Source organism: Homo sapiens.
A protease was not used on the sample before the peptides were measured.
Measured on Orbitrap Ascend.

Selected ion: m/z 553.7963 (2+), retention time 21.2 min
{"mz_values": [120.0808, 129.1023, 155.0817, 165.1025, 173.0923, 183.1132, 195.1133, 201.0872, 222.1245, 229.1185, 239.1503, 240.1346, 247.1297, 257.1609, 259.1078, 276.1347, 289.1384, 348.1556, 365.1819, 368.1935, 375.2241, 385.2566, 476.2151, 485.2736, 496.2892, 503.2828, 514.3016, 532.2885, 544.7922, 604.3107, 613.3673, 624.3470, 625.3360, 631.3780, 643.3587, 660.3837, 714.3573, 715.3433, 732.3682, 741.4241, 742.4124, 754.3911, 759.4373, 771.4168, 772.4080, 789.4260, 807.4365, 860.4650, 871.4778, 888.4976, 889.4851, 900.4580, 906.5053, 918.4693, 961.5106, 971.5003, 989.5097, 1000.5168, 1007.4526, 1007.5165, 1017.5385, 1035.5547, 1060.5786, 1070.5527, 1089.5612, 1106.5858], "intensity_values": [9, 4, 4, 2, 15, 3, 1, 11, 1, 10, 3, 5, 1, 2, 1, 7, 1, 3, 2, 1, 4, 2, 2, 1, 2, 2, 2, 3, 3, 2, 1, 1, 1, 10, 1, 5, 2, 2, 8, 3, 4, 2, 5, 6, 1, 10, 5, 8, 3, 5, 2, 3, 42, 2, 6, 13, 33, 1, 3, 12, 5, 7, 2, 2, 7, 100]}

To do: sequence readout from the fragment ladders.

The precursor sits at m/z 553.7963 with charge 2+, so the neutral mass is 1105.578 Da.

y ions, from the C-terminus, starting at water plus a proton (19.018):
y2 247.1297: +228.1119 = a mass that would fit D + L/I, or E + V, or M + P
y3 375.2241: +128.0944 = K
y4 503.2828: +128.0587 = Q
y5 631.3780: +128.0952 = K
y6 759.4373: +128.0593 = Q
y7 906.5053: +147.0680 = F
y8 1035.5547: +129.0494 = E
Subtracting the last y ion from MH+: 71.03 = A

b series read N-terminus first; origin at a proton (1.007):
b2 201.0872: +200.0799 = a mass that would fit A + E, or C + P
b3 348.1556: +147.0684 = F
b4 476.2151: +128.0595 = Q
b5 604.3107: +128.0956 = K
b6 732.3682: +128.0575 = Q
b7 860.4650: +128.0968 = K
b8 989.5097: +129.0447 = E
Going from the last b ion to the whole peptide (MH+ minus water): 99.07 = V

The match is the peptide AEFQKQKEV. Its calculated mass is 1105.577 Da.

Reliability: 99%
Peak annotations:
- 120.08: imm. F
- 173.09: a2
- 201.09: b2
- 229.12: y2-H2O
- 247.13: y2
- 257.16: int QK
- 276.13: int FQ
- 348.16: b3
- 375.22: y3
- 385.26: int KQK
- 476.22: b4
- 485.27: y4-H2O
- 503.28: y4
- 514.30: int KQKE
- 532.29: int FQKQ
- 544.79: parent-H2O(2+)
- 604.31: b5
- 613.37: y5-H2O
- 631.38: y5
- 714.36: b6-H2O
- 715.34: b6-NH3
- 732.37: b6
- 741.42: y6-H2O
- 742.41: y6-NH3
- 759.44: y6
- 860.47: b7
- 888.50: y7-H2O
- 889.49: y7-NH3
- 906.51: y7
- 961.51: a8
- 971.50: b8-H2O
- 989.51: b8
- 1017.54: y8-H2O
- 1035.55: y8
- 1106.59: parent